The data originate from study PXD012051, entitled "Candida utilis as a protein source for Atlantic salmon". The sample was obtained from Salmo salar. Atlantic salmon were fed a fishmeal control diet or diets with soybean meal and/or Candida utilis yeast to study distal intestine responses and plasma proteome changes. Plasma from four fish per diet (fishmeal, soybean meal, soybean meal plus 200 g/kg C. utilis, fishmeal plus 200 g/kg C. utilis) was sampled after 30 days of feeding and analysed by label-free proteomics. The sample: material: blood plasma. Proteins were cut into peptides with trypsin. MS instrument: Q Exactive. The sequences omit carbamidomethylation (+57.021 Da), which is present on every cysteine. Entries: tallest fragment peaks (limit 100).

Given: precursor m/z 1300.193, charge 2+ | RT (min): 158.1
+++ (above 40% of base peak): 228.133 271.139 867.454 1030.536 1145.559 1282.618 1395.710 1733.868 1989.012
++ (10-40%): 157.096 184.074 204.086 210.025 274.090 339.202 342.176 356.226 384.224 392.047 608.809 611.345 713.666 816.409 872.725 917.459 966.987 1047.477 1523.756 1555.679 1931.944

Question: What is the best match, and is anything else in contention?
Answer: [Carbamyl]-INLNLGPTPIQIHDLTYMFLSR (probable, 85%)

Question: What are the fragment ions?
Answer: b1 (157.096); internal NL (228.133); b2 (271.139); internal PIQ (339.202); internal NLN (342.176); a3 (356.226); b3 (384.224); b5 (611.345); y6 (816.409); y14++ (867.454); y7 (917.459); y8 (1030.536); y9 (1145.559); y10 (1282.618); y11 (1395.710); y12 (1523.756); y17 (1989.012)

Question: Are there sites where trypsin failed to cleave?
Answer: It has none.

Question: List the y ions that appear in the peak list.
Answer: y6, y7, y8, y9, y10, y11, y12, y14 and y17.

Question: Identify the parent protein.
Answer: Complement C3 (LOC106595495, A0A1S3QRL5), residues 483 to 504; number of other genes with the same peptide: 3.